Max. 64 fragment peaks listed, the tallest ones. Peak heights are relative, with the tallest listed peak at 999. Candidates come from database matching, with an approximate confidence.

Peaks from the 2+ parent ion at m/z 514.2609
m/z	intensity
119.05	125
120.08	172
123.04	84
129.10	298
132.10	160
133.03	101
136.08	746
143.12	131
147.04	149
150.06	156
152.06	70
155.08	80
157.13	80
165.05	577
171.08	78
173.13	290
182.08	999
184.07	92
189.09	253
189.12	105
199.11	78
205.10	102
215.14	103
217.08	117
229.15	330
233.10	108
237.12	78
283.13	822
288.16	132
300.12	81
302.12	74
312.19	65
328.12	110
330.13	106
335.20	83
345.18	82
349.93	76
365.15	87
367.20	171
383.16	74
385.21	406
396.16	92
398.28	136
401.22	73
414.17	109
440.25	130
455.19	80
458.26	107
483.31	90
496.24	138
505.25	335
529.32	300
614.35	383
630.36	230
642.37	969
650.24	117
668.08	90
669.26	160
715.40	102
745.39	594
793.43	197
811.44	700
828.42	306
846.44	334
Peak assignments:
| m/z | ion |
|---|---|
| 136.08 | Imm-Y |
| 182.08 | y(1) |
| 189.09 | a(2) |
| 205.10 | int MT-28 |
| 217.08 | b(2) |
| 233.10 | int MT |
| 283.13 | y(2) |
| 345.18 | b(3) |
| 396.16 | y(3)-18 |
| 398.28 | int KLGV |
| 401.22 | int LGVM |
| 414.17 | y(3) |
| 440.25 | b(4)-18 |
| 458.26 | b(4) |
| 505.25 | prec-18^2+ |
| 614.35 | b(6) |
| 745.39 | b(7) |
| 793.43 | y(7)-18 |
| 811.44 | y(7) |
| 828.42 | b(8)-18 |
| 846.44 | b(8) |
Proposed peptide: SEKLGVMTY
Confidence: 99%
Competing matches: nothing close
PTMs: none | Formula: C45H74N10O15S | Calculated monoisotopic mass: 1026.5056 Da | Explained intensity: 49% | Cleavages seen: 6 of 8 | Source protein: ATP-dependent zinc metalloprotease YME1L1 (YME1L1, Q96TA2) | Position in protein: 695-703 | Protein's organism: Homo sapiens | Neutral mass: 1026.507 Da

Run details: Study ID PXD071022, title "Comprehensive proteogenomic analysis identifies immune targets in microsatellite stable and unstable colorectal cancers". The sample was obtained from Homo sapiens. Sample details: material: primary tumor tissue (rectum); clinical group: rectum adenocarcinoma; extract: HLA class I peptides (W6/32 immunoprecipitation). No protease digestion was performed before the peptides were measured. Spectra were acquired on Orbitrap Ascend.